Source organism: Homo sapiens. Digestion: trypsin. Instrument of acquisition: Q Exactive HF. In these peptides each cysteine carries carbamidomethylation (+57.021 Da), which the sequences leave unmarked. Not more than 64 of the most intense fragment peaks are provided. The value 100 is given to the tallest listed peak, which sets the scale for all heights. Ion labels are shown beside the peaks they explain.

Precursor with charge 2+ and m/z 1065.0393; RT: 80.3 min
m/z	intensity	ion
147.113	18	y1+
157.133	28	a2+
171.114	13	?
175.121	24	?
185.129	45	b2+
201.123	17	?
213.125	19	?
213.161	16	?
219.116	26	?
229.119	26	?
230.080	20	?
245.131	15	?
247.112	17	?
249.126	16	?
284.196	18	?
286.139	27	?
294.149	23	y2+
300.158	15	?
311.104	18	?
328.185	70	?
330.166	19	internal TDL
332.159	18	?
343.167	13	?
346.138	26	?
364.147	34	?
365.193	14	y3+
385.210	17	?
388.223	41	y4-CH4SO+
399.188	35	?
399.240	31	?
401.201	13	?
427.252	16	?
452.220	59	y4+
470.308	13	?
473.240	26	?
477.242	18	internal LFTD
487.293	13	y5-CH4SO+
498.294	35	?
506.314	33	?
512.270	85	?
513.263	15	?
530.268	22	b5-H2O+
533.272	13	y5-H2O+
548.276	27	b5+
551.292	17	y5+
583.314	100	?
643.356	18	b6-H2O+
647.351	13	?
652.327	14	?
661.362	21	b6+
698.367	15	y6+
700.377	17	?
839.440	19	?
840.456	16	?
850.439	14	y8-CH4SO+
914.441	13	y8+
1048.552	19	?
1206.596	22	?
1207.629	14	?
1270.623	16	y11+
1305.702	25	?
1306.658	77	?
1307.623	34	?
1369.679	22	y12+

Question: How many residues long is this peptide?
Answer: Number of residues: 19.

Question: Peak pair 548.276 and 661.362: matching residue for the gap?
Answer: Difference 113.086, in line with leucine or isoleucine (L/I) (residue mass 113.084).

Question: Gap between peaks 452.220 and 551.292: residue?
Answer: The spacing of 99.072 matches valine (V), whose residue mass is 99.068.

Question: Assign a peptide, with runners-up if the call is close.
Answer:
* ALFTDLVVDLQDTFVSAM[Oxidation]K, 99%

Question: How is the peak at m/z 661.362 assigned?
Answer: At m/z 661.362 the ion is b6+, which denotes the first 6 residues (ALFTDL), charge 1+.

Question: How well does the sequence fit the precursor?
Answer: m/z calculated: 1065.0454. Resulting error: -5.7 ppm.

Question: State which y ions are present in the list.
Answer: y1, y2, y3, y4, y5, y6, y8, y11 and y12.